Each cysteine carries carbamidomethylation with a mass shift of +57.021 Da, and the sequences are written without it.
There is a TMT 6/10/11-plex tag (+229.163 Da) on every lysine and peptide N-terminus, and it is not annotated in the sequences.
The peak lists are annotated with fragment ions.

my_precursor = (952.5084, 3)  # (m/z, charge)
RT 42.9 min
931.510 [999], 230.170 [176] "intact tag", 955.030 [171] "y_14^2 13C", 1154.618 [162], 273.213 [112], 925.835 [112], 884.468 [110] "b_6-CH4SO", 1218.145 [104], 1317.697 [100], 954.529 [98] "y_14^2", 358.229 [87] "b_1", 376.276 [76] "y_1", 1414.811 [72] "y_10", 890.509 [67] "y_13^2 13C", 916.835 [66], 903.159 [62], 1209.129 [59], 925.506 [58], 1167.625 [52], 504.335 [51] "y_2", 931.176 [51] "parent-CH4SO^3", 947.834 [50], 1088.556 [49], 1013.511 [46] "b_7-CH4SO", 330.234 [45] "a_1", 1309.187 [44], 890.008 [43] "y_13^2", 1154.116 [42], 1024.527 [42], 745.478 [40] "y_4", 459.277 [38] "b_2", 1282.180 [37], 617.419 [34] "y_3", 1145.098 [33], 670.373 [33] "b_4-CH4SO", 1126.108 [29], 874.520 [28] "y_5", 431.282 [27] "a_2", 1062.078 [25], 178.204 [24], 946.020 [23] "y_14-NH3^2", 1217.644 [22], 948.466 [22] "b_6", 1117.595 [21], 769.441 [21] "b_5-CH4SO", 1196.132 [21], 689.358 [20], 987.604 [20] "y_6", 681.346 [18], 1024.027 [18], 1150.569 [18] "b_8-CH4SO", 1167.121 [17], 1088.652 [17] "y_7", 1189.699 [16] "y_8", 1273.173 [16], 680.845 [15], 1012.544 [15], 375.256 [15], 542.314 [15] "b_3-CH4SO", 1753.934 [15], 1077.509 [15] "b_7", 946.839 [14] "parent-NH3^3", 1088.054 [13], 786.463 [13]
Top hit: QTM[Oxidation]QVDEHARPQTTLEQLQK
ID confidence: 0.99
Calculated mass: 2854.5013 Da
Explained intensity: 37%
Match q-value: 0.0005
Measured neutral mass: 2854.503 Da
Residues the ladder does not order: M3-D6, H8-R10, P11-Q12

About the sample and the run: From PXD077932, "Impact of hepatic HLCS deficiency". The sample comes from Mus musculus. The protease used was trypsin. Spectra were acquired by HCD fragmentation; the instrument was Orbitrap Fusion Lumos.